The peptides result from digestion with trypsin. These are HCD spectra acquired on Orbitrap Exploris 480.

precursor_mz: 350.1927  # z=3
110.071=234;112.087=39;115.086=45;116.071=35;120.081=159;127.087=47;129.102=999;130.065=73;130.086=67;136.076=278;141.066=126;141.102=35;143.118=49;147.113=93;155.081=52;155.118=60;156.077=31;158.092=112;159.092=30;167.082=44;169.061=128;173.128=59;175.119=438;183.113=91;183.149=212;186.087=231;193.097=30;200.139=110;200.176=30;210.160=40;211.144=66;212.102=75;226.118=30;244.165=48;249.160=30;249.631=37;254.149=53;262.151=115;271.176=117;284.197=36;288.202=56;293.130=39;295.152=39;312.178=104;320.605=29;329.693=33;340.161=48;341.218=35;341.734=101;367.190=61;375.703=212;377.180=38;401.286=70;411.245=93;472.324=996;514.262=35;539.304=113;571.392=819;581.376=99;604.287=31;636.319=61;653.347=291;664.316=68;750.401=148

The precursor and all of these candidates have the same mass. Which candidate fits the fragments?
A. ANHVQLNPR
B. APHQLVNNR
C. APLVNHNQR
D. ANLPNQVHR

Candidate D.

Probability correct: 99%
Peaks accounted for:
y1	175.119
y5	653.347
immonium H	110.071
b2	186.087
y6++	375.703
y6	750.401
b2-NH3	169.061
a3	271.176
y4	539.304
a2	158.092
y2	312.178
y3	411.245
y5-NH3	636.319
y6-NH3++	367.190
int. PNQ	340.161
immonium R-NH3	112.087
y2-NH3	295.152